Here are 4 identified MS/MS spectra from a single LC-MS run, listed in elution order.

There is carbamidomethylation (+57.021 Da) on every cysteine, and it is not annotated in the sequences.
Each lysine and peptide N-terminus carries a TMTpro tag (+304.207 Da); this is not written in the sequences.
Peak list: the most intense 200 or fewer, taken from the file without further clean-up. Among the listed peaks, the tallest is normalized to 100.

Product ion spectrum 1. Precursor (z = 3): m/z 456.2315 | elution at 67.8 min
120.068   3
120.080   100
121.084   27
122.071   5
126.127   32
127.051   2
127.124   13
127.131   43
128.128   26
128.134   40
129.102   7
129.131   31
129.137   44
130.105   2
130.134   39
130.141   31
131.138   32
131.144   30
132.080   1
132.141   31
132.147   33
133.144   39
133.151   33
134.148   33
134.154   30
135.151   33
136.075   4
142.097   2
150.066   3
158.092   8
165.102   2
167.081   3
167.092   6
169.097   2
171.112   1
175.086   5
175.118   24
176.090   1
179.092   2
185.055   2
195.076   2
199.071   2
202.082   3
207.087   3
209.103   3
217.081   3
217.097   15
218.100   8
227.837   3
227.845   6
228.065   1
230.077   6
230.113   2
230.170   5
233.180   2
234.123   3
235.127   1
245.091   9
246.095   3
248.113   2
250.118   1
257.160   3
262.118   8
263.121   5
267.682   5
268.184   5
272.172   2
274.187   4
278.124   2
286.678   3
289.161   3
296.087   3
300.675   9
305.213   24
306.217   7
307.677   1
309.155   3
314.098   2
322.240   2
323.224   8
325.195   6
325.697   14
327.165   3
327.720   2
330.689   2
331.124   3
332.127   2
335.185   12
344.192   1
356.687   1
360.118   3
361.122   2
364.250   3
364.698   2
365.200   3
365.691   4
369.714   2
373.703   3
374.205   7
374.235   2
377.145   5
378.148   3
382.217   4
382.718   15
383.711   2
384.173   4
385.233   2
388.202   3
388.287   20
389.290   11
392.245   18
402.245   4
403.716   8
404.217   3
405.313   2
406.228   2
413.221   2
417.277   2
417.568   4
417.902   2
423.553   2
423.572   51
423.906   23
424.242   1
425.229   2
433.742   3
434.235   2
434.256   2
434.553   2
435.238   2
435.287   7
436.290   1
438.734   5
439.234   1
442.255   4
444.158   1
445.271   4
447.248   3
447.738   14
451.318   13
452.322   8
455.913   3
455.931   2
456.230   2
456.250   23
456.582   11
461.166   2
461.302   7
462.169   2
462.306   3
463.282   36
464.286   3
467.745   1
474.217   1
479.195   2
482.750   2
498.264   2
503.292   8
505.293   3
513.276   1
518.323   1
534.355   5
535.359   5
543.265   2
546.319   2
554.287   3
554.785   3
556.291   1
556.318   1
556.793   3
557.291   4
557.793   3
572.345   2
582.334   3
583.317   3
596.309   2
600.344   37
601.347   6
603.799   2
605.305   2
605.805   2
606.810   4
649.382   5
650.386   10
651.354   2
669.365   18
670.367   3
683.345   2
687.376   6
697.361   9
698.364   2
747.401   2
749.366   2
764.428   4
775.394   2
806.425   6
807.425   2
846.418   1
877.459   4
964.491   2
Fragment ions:
126.13  tag reporter
127.12  tag reporter
127.13  tag reporter
128.13  tag reporter
128.13  tag reporter
129.13  tag reporter
129.14  tag reporter
130.13  tag reporter
130.14  tag reporter
131.14  tag reporter
131.14  tag reporter
132.14  tag reporter
132.15  tag reporter
133.14  tag reporter
133.15  tag reporter
134.15  tag reporter
134.15  tag reporter
135.15  tag reporter
158.09  y(1)-NH3
175.12  y(1)
257.16  y(2)-NH3
274.19  y(2)
300.68  b(3)++
305.21  cleaved tag
306.22  cleaved tag M+1
309.16  int. PTQ-H2O
327.17  int. PTQ
335.19  b(4)-H3PO4++
364.25  a(1)
383.71  b(5)-H3PO4++
384.17  b(4)++
392.25  b(1)
402.25  y(3)
403.72  y(7)-H3PO4++
404.22  y(7)-H3PO4++ M+1
423.57  precursor-H3PO4+++
423.91  precursor-H3PO4+++ M+1
424.24  precursor-H3PO4+++ M+2
434.24  b(6)-H3PO4++
435.29  a(2)
436.29  a(2) M+1
445.27  b(2)-H2O
456.23  precursor+++
463.28  b(2)
464.29  b(2) M+1
474.22  b(6)-H2O++
498.26  b(7)-H3PO4++
503.29  y(4)
572.35  a(3)
582.33  b(3)-H2O
583.32  y(5)-NH3
600.34  b(3)
601.35  b(3) M+1
669.37  b(4)-H3PO4
670.37  b(4)-H3PO4 M+1
806.43  y(7)-H3PO4
807.43  y(7)-H3PO4 M+1
877.46  y(8)-H3PO4
Peptide matches:
1. SAHS(+79.97)PTQVR | 99%
Cleavages seen: 8 of 8; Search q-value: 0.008; Taxon: Homo sapiens

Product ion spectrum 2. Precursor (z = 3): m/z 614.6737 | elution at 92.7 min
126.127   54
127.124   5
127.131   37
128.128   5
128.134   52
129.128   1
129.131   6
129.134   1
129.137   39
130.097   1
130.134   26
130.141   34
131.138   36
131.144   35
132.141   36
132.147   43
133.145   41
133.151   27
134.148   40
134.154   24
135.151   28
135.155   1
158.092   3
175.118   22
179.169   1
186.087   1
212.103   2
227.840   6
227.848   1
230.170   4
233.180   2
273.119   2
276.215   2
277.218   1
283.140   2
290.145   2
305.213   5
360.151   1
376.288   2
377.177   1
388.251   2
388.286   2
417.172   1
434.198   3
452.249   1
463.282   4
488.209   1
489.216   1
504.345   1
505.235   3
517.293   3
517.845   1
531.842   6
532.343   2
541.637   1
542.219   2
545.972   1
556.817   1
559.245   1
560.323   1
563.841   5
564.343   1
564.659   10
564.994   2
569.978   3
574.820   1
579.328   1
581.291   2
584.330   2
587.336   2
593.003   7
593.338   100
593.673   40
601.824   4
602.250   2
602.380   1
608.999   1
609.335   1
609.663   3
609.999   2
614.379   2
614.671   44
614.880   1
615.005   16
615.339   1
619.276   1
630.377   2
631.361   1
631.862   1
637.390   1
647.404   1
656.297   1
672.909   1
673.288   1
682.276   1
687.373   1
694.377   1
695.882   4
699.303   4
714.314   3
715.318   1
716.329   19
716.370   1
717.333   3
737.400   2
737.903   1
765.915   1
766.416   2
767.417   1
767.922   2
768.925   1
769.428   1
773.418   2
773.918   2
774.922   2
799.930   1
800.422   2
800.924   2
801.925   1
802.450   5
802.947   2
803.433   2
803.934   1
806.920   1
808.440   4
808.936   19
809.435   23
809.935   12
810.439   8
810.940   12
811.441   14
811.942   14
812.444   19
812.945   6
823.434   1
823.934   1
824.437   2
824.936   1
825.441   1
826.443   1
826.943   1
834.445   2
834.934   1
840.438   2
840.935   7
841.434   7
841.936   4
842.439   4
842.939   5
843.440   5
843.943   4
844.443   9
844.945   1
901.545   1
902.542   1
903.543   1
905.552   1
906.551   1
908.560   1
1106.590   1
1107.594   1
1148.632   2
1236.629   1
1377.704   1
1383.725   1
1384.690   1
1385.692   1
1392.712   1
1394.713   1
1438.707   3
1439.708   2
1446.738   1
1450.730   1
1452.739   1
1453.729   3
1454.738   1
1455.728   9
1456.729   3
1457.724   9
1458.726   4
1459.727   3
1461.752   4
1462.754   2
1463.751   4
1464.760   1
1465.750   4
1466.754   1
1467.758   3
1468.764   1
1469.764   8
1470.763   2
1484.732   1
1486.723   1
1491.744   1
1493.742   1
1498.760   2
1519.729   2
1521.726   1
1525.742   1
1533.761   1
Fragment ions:
126.13  tag reporter
127.12  tag reporter
127.13  tag reporter
128.13  tag reporter
128.13  tag reporter
129.13  tag reporter
129.13  tag reporter
129.13  tag reporter
129.14  tag reporter
130.13  tag reporter
130.14  tag reporter
131.14  tag reporter
131.14  tag reporter
132.14  tag reporter
132.15  tag reporter
133.15  tag reporter
133.15  tag reporter
134.15  tag reporter
134.15  tag reporter
135.15  tag reporter
135.16  tag reporter
158.09  y(1)-NH3
175.12  y(1)
273.12  y(2)-NH3
290.15  y(2)
305.21  cleaved tag
360.15  y(3)-NH3
377.18  y(3)
417.17  y(4)-NH3
434.20  y(4)
452.25  b(1)
488.21  y(5)-NH3
505.24  y(5)
517.29  b(2)-CH4SO
563.84  b(4)++
564.34  b(4)++ M+1
574.82  y(8)++
581.29  b(2)
593.34  precursor-CH4SO+++
593.67  precursor-CH4SO+++ M+1
602.25  y(6)-NH3
609.00  precursor-NH3+++
609.34  precursor-NH3+++ M+1
614.67  precursor+++
615.01  precursor+++ M+1
615.34  precursor+++ M+2
619.28  y(6)
630.38  b(3)-CH4SO
631.36  y(9)++
631.86  y(9)++ M+1
687.37  y(10)-NH3++
694.38  b(3)
695.88  y(10)++
699.30  y(7)-NH3
716.33  y(7)
717.33  y(7) M+1
767.92  b(9)-H2O++
834.45  b(10)++
1148.63  y(8)
Peptide matches:
1. M(+15.99)ELKPNAGSDR | 99%
Cleavages seen: 10 of 10; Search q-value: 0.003; Taxon: Homo sapiens

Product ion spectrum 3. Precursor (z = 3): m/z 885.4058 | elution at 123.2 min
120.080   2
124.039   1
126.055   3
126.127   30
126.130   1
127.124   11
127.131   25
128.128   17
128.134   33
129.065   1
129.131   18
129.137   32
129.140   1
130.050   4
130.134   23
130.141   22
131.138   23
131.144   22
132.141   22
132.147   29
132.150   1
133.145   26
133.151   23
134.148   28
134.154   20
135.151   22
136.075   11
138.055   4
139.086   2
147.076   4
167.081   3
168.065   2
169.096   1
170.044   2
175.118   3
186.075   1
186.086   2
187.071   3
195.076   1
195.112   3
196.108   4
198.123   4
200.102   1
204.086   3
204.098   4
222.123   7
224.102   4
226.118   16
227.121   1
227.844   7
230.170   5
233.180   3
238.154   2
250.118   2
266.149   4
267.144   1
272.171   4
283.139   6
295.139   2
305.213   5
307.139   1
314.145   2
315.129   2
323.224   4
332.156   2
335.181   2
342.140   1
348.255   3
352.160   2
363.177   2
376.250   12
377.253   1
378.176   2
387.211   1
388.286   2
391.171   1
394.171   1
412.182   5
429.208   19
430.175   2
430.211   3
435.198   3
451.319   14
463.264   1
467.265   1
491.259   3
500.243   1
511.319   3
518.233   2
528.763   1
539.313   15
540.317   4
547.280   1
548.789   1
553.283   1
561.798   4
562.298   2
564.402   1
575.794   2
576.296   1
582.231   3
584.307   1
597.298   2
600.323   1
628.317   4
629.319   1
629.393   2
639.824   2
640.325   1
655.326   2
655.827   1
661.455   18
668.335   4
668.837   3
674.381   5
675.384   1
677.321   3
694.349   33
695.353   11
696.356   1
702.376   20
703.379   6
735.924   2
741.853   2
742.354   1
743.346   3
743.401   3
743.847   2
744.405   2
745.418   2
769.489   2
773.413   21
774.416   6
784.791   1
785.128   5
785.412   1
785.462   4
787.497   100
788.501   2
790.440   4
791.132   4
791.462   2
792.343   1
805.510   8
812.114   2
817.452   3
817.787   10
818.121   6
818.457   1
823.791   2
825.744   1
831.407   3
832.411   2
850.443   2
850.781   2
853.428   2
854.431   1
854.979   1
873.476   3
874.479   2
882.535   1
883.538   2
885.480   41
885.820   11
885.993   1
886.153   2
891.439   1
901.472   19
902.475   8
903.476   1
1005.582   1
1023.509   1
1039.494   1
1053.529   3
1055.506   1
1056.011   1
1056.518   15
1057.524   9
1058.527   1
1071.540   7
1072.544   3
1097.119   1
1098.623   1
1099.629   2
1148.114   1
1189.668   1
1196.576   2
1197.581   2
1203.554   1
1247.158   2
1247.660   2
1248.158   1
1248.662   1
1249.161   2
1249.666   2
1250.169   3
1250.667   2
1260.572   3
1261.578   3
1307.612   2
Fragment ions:
126.13  tag reporter
126.13  tag reporter
127.12  tag reporter
127.13  tag reporter
128.13  tag reporter
128.13  tag reporter
129.07  y(1)-H2O
129.13  tag reporter
129.14  tag reporter
129.14  tag reporter
130.13  tag reporter
130.14  tag reporter
131.14  tag reporter
131.14  tag reporter
132.14  tag reporter
132.15  tag reporter
132.15  tag reporter
133.15  tag reporter
133.15  tag reporter
134.15  tag reporter
134.15  tag reporter
135.15  tag reporter
136.08  Y immonium
147.08  y(1)
186.09  y(2)-H2O
187.07  y(2)-NH3
204.10  y(2)
266.15  int. PPA
283.14  int. PQG
305.21  cleaved tag
314.15  y(3)-H2O
315.13  y(3)-NH3
332.16  y(3)
348.26  a(1)
363.18  int. PQH
376.25  b(1)
377.25  b(1) M+1
412.18  y(4)-NH3
429.21  y(4)
430.18  int. PQGM(+15.99)
430.21  y(4) M+1
491.26  int. PPAPQ
500.24  y(5)
511.32  a(2)
528.76  y(10)++
539.31  b(2)
540.32  b(2) M+1
597.30  y(6)
628.32  int. PQHPPA
629.32  int. PQHPPA M+1
674.38  a(3)
675.38  a(3) M+1
677.32  y(7)-NH3
694.35  y(7)
695.35  y(7) M+1
696.36  y(7) M+2
702.38  b(3)
703.38  b(3) M+1
743.35  y(14)++
743.85  y(14)++ M+1
745.42  a(4)
773.41  b(4)
774.42  b(4) M+1
831.41  y(8)
832.41  y(8) M+1
873.48  a(5)
874.48  a(5) M+1
901.47  b(5)
902.48  b(5) M+1
903.48  b(5) M+2
1039.49  y(10)-NH3
1056.52  y(10)
1057.52  y(10) M+1
1058.53  y(10) M+2
1071.54  b(7)-H3PO4
1072.54  b(7)-H3PO4 M+1
1196.58  y(12)-CH4SO
1197.58  y(12)-CH4SO M+1
1203.55  y(11)
1260.57  y(12)
1261.58  y(12) M+1
Peptide matches:
1. AYYAQTS(+79.97)PQGM(+15.99)PQHPPAPQGQ | 90%
2. AYYAQT(+79.97)SPQGM(+15.99)PQHPPAPQGQ | 10%
Too few site-determining ions to place the modification firmly.
Cleavages seen: 17 of 20; Taxon: Homo sapiens

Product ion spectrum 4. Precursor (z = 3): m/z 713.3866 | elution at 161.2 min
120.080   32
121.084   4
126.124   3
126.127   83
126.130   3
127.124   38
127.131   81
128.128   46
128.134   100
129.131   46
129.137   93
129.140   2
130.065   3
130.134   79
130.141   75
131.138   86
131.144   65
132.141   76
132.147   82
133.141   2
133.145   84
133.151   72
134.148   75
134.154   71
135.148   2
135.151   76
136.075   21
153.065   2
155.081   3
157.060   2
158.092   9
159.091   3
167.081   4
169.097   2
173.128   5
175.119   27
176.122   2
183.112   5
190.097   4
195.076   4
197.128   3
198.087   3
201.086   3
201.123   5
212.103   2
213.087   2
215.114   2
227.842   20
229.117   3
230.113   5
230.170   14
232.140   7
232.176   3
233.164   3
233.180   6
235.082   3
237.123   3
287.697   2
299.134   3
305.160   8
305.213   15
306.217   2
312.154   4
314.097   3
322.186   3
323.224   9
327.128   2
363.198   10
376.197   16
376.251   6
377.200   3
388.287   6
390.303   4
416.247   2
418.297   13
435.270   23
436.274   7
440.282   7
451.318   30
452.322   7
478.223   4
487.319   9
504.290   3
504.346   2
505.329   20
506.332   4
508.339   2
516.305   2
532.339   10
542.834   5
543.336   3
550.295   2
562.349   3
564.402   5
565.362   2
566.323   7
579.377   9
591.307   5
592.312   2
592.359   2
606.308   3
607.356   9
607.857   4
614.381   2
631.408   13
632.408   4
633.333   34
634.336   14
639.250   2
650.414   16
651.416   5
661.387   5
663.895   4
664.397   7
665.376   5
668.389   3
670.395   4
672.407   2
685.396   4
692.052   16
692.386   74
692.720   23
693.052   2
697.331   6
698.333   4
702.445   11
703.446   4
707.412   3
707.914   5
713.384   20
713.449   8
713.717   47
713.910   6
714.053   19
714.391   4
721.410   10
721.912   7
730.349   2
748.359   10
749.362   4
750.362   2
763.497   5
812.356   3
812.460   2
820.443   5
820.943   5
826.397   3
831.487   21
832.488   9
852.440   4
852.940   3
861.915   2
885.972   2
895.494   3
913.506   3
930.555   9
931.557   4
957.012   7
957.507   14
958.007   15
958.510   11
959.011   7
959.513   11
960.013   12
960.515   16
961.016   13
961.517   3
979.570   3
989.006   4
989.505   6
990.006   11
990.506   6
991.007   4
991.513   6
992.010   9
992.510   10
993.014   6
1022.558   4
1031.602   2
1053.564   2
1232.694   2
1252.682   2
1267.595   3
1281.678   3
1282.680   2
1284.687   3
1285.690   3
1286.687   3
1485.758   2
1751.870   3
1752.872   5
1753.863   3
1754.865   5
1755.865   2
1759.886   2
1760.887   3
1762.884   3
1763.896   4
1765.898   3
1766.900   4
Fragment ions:
120.08  F immonium
121.08  F immonium M+1
126.12  tag reporter
126.13  tag reporter
126.13  tag reporter
127.12  tag reporter
127.13  tag reporter
128.13  tag reporter
128.13  tag reporter
129.13  tag reporter
129.14  tag reporter
129.14  tag reporter
130.13  tag reporter
130.14  tag reporter
131.14  tag reporter
131.14  tag reporter
132.14  tag reporter
132.15  tag reporter
133.14  tag reporter
133.15  tag reporter
133.15  tag reporter
134.15  tag reporter
134.15  tag reporter
135.15  tag reporter
135.15  tag reporter
158.09  y(1)-NH3
175.12  y(1)
176.12  y(1) M+1
305.16  y(2)-NH3
305.21  cleaved tag
306.22  cleaved tag M+1
322.19  y(2)
376.25  b(1)
435.27  y(3)
436.27  y(3) M+1
542.83  b(4)++
543.34  b(4)++ M+1
550.30  y(4)
607.36  b(5)++
607.86  b(5)++ M+1
633.33  y(5)-CH4SO
634.34  y(5)-CH4SO M+1
663.90  b(6)++
664.40  b(6)++ M+1
692.05  precursor-CH4SO+++
697.33  y(5)
698.33  y(5) M+1
713.38  precursor+++
713.72  precursor+++ M+1
714.05  precursor+++ M+2
714.39  precursor+++ M+3
721.41  b(7)++
721.91  b(7)++ M+1
748.36  y(6)-CH4SO
749.36  y(6)-CH4SO M+1
750.36  y(6)-CH4SO M+2
812.36  y(6)
852.44  b(9)++
852.94  b(9)++ M+1
1762.88  y(11)
1763.90  y(11) M+1
Peptide matches:
1. AKFEELN(+0.98)M(+15.99)DLFR | 99%
Cleavages seen: 9 of 11; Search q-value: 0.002; Taxon: Homo sapiens

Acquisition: Taxonomy: Homo sapiens. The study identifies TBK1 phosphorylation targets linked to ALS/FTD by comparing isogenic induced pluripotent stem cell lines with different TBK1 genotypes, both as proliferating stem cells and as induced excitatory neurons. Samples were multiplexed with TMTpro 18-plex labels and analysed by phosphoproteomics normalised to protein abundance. Conditions of this sample: method: TMTpro 18-plex, Orbitrap HCD MS2. Digestion: trypsin. Fragmentation mode: HCD.